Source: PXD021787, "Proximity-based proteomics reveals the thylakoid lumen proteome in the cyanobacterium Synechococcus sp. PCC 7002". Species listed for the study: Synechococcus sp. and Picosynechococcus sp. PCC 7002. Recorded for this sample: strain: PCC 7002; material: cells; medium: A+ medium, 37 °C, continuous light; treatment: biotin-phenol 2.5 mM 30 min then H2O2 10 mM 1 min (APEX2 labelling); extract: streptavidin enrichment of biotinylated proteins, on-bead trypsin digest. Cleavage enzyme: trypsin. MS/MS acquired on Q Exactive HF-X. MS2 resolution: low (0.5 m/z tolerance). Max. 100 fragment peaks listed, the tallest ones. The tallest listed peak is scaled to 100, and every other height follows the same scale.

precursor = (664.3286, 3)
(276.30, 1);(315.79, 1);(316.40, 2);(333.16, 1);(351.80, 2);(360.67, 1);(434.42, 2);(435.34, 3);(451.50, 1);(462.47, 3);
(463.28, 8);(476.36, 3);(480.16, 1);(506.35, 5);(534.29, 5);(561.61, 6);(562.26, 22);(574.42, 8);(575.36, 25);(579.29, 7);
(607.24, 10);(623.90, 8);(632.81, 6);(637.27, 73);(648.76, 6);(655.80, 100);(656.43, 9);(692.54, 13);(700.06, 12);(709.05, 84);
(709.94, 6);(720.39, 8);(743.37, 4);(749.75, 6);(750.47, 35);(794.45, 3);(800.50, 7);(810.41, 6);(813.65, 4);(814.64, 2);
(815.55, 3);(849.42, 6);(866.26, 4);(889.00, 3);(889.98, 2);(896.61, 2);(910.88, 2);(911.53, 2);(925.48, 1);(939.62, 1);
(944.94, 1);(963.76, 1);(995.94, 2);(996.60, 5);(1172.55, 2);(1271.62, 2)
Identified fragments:
  506.35 y4+
  607.24 y5+
  720.39 y6+
  709.05 y13++
  815.55 y15++
  889.00 y16++
  476.36 b4+
  575.36 b5+
  1271.62 b12+
  743.37 b14++
  700.06 y13-H2O++
  849.42 b16-H2O++
Interpretation: VDFNVPLNESGVITDDTR
Reliability: near certain
Competing matches: none
Mods: none | Backbone bonds with an ion: 7 of 17 | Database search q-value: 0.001 | Source protein: Phosphoglycerate kinase (pgk, B1XNQ1) | Residues: 23-40 | Observed mass: 1989.964 Da